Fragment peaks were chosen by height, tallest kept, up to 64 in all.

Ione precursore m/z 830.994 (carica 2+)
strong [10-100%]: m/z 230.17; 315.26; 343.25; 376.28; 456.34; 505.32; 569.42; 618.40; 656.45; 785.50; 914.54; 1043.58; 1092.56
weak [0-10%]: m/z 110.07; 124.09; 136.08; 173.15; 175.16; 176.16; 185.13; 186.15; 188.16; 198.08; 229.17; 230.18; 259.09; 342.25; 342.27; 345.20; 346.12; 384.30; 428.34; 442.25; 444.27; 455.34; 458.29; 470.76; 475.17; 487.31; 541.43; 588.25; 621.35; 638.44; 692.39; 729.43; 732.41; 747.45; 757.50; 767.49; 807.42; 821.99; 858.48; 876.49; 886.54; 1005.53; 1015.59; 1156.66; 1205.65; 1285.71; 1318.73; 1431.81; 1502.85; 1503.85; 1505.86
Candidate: [TMT6plex]-LLLSEEEIEK[TMT6plex]
How sure: 99%
Modifications: a TMT 6/10/11-plex tag on the N-terminus and a TMT 6/10/11-plex tag on K10
Elemental formula: C69[13C]8H131N13[15N]2O24
Calculated monoisotopic mass: 1659.9700 Da
Share of listed intensity explained: 82%
Backbone bonds with an ion: 9 of 9
Source protein: Phosphopantothenate--cysteine ligase (PPCS, Q9HAB8)
Residues: 278-287
Protein's organism: Homo sapiens
Observed mass: 1659.973 Da
Peak identities: y1 at 376.28 | y2 at 505.32 | y3 at 618.40 | y4 at 747.45 | y5 at 876.49 | y6 at 1005.53 | y7 at 1092.56 | y8 at 1205.65 | y9 at 1318.73 | b1 at 343.25 | b2 at 456.34 | b3 at 569.42 | b4 at 656.45 | b5 at 785.50 | b6 at 914.54 | b7 at 1043.58 | b8 at 1156.66 | b9 at 1285.71 | y2-H2O at 487.31 | y4-H2O at 729.43 | y5-H2O at 858.48 | b4-H2O at 638.44 | b5-H2O at 767.49 | a1 at 315.26 | a2 at 428.34 | a3 at 541.43 | a5 at 757.50 | a6 at 886.54 | a7 at 1015.59 | prec-H2O 2+ at 821.99 | int(EE) at 259.09 | int(SEE) at 346.12 | int(SEEE) at 475.17 | whole tag at 230.17

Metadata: The sample was obtained from Homo sapiens. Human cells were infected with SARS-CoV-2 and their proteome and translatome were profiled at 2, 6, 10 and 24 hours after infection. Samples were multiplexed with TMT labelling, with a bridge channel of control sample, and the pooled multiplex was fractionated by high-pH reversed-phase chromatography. Proteins were digested with trypsin. Tandem mass spectra were obtained on Q Exactive HF by means of HCD fragmentation.